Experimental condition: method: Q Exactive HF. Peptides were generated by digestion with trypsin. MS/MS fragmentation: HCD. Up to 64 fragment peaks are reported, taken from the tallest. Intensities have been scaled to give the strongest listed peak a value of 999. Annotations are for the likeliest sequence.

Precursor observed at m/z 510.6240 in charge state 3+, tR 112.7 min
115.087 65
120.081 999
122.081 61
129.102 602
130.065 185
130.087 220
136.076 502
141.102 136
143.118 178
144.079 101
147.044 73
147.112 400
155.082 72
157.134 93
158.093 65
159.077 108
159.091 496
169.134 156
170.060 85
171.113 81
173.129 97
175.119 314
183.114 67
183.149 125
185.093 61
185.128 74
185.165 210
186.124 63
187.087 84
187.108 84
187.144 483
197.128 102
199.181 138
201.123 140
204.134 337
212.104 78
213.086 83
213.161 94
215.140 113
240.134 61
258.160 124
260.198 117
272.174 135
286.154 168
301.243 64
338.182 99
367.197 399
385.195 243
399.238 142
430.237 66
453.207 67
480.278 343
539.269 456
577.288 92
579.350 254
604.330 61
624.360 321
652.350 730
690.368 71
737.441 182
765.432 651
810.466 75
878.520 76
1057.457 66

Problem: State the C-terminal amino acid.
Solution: K, that is, lysine.

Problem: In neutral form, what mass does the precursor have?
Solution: 1528.850 Da. Working: subtract the proton mass 1.00728 from the m/z, then multiply by 3.

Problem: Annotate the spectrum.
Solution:
  147.112 y1 +K
  204.134 y2 +G
  367.197 y3 +Y
  480.278 y4 +L
  579.350 y5 +V
  878.520 y7 +IW
  385.195 b3 +NRN
  539.269 b5 +PG
  652.350 b6 +L
  765.432 b7 +I
  129.102 y1-H2O
  130.087 y1-NH3
  186.124 y2-H2O
  187.108 y2-NH3
  624.360 a6
  737.441 a7
  143.118 int GL-CO
  155.082 int PG
  171.113 int GL
  185.165 int VL-CO
  212.104 int NP
  213.161 int VL
  258.160 int WV-CO
  286.154 int WV
  399.238 int IWV
  136.076 Y immonium
  159.091 W immonium

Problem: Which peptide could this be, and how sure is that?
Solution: NRNPGLIWVLYGK
Chance of being right: 99%

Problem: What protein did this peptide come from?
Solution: DNA-directed RNA polymerase subunit beta'' (rpoC2, A0A891ZMI3, Phaeocystis globosa), residues 474 to 486.

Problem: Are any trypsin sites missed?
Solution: 1, located after R2.

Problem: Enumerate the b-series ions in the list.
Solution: b3, b5, b6 and b7.

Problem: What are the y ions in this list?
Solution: y1, y2, y3, y4, y5 and y7.